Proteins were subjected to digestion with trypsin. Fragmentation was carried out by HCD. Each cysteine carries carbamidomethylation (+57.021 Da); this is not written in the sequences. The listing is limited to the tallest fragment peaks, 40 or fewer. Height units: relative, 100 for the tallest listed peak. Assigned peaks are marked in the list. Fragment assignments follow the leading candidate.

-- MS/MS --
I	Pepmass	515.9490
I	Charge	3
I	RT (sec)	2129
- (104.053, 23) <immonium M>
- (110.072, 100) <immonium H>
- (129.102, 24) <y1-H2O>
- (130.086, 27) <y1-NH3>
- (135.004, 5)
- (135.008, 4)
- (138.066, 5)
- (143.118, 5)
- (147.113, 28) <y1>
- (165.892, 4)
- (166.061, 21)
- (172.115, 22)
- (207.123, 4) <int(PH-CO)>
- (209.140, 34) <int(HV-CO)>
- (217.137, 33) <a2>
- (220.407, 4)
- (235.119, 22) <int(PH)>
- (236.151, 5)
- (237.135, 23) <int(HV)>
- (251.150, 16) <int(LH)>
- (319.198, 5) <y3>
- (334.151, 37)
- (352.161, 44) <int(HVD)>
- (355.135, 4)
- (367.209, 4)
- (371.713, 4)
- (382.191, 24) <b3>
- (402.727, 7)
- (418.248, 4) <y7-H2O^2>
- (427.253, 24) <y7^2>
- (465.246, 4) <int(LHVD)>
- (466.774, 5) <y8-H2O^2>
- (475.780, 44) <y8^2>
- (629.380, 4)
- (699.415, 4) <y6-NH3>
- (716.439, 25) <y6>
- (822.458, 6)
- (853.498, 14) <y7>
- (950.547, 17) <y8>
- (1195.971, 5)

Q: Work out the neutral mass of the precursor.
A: Computed: 1544.825 Da. Method: (m/z − 1.00728) × 3.

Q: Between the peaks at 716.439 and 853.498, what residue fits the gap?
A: The gap comes to 137.059. The residue that fits is histidine (H), residue mass 137.059.

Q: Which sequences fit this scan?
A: MLHVDPHQRLTAK (0.99)

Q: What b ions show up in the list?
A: b3.

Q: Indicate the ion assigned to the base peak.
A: The m/z 110.072 peak is immonium H, meaning the immonium ion of histidine.

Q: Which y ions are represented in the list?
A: y1, y3, y6, y7 and y8.

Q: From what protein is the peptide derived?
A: Ribosomal protein S6 kinase alpha-1 (Rps6ka1, P18653), residues 644 to 656.